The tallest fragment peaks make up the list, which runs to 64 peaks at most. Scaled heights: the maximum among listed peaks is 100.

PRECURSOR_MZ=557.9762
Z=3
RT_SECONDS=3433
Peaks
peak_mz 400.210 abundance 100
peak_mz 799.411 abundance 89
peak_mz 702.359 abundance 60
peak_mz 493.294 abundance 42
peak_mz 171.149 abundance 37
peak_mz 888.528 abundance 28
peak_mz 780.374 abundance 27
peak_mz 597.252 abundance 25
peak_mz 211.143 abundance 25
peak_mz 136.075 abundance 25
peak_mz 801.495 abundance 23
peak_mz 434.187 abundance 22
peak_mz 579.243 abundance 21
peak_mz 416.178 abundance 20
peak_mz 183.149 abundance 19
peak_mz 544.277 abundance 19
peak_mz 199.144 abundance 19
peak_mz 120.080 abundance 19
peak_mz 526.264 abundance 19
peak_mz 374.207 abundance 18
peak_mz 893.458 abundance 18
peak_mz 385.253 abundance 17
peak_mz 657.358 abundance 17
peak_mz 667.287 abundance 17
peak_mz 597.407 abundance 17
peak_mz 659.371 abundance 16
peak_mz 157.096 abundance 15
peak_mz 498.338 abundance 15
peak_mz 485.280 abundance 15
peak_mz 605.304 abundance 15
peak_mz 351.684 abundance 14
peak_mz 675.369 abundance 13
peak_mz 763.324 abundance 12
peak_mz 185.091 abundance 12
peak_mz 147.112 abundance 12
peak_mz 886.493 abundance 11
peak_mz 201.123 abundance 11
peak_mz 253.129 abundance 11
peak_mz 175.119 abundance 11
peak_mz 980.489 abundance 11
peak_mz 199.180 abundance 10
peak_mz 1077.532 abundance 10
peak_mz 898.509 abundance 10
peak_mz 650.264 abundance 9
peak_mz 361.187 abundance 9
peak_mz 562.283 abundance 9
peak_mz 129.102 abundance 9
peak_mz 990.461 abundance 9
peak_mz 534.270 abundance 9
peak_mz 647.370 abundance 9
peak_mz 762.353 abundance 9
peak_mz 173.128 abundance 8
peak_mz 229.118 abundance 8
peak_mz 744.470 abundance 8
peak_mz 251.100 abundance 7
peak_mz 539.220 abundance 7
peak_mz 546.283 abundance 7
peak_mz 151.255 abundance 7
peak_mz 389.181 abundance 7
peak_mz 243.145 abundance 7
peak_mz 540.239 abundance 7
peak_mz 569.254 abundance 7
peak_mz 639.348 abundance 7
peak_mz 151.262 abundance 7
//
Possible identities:
#1 VVPLYSTLPPAMQQK, secure
Modifications: none; Calculated monoisotopic mass: 1670.9066 Da; Precursor error: +0.1 ppm; Intensity explained: 39%; Backbone bonds with an ion: 7 of 14; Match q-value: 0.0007
Fragment matches: y7(2+) (400.210); y7 (799.411); y6 (702.359); a2 (171.149); Imm-Y (136.075); b2 (199.144); int. PLY (374.207); b6 (659.371); y5 (605.304); y6(2+) (351.684); int. PLYSTL (675.369); y1 (147.112); int. PLYST (562.283); y1-H2O (129.102); y4 (534.270)

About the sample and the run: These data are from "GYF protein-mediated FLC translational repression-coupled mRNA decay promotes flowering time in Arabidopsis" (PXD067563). Taxonomy: Arabidopsis thaliana. Recorded for this sample: material: seedlings; time: 1 week old; genotype: wild type; treatment: GFP-Trap pull-down; extract: GFP-Trap immunoprecipitate, on-bead digest. Proteins were proteolysed with trypsin. Which instrument and fragmentation? Orbitrap Eclipse and HCD.